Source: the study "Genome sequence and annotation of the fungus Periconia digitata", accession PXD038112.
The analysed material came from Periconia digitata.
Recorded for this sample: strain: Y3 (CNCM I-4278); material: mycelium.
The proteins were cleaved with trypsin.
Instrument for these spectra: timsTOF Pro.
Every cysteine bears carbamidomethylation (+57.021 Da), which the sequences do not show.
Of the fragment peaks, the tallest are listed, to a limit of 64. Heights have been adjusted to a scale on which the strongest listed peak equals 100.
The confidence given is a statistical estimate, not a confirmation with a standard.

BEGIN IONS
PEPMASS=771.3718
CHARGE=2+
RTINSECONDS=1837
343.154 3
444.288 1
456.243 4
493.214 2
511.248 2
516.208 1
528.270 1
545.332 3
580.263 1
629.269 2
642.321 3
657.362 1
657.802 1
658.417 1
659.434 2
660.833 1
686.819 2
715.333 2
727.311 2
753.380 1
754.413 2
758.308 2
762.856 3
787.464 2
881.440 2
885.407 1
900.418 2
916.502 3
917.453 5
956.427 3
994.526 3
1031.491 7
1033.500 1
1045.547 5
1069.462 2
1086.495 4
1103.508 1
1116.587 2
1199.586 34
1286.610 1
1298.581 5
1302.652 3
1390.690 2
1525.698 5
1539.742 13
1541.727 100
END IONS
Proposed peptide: IGGDPANFGAWPDPK
Confidence in the match: 99%
Also possible: -
Mods: none; Elemental formula: C71H100N18O21; Calculated mass: 1540.7310 Da; Precursor mass error: -1.3 ppm; Bond coverage: 7 of 14; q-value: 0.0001; Protein match: WSC domain-containing protein (PDIGIT_LOCUS10898, A0A9W4UP33); Protein's organism: Periconia digitata; Neutral mass: 1540.729 Da; Residues whose order the peaks leave open: I1-G3, P5-A6, F8-A10, P12-D13, P14-K15
Assigned peaks: 1541.73 -> precursor | 1199.59 -> y11 | 1031.49 -> y9 | 917.45 -> y8 | 1298.58 -> b13 | 1086.50 -> b11 | 456.24 -> y4 | 762.86 -> precursor-NH3++ | 642.32 -> y5 | 511.25 -> b6 | 900.42 -> b10 | 1069.46 -> b11-NH3 | 657.80 -> y12++